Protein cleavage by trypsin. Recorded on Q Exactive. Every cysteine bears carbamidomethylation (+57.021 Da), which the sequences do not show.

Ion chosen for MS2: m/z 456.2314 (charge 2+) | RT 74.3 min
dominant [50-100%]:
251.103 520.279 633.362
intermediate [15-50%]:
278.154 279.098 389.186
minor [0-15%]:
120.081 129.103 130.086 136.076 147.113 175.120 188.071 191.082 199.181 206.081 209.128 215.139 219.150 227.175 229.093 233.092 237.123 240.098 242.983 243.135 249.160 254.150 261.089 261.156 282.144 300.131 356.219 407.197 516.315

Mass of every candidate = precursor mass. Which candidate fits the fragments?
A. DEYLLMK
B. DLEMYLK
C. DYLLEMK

DYLLEMK, choice C. Per candidate, the matched b and y ions number 2 for A, 1 for B and 6 for C.

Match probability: 98%
What each peak is: 129.10: y1-H2O, 130.09: y1-NH3, 136.08: imm. Y, 147.11: y1, 199.18: int(LL-CO), 215.14: int(LE-CO), 227.18: int(LL), 243.14: int(LE), 251.10: a2, 261.09: b2-H2O, 278.15: y2, 279.10: b2, 356.22: int(LLE), 389.19: y3-H2O, 407.20: y3, 520.28: y4, 633.36: y5